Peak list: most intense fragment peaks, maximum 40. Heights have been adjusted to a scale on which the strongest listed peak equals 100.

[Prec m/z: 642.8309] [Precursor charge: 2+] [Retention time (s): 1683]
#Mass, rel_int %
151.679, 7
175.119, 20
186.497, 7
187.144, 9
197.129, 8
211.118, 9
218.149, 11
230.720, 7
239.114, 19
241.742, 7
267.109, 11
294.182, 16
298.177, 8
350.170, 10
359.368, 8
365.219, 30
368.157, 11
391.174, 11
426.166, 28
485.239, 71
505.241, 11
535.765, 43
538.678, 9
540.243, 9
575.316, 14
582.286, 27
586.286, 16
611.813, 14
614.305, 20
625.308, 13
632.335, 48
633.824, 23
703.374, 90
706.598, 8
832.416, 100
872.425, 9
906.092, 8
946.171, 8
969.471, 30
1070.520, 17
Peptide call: LTTHEAGGITER
Confidence: 0.99
Theoretical neutral mass: 1283.6470 Da | Precursor error: +0.2 ppm | Intensity explained: 70% | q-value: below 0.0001 | From protein: Putative pterin-4-alpha-carbinolamine dehydratase (aq_049, O66462) | Residues: 70-81 | Measured neutral mass: 1283.647 Da | Residues the ladder does not order: G8-E11
Ions assigned:
175.12 → y1
187.14 → a2
197.13 → b2-H2O
211.12 → internal TH-CO
239.11 → internal TH
267.11 → internal HE
298.18 → b3-H2O
368.16 → internal THE
485.24 → y9++
535.77 → y10++
575.32 → y5
582.29 → b5
586.29 → y11++
632.34 → y6
633.82 → p-H2O++
703.37 → y7
832.42 → y8
969.47 → y9
1070.52 → y10

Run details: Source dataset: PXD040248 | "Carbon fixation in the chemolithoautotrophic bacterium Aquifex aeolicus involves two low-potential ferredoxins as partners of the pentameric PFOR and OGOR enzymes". The sample comes from Aquifex aeolicus. Sample conditions: strain: VF5; material: cells; medium: SME mineral medium with thiosulfate under H2/CO2; time: late exponential phase; extract: total protein extract (5% SDS), S-Trap digestion. The protein sample was treated with trypsin for digestion. The spectra come from Q Exactive, and fragmentation was by HCD.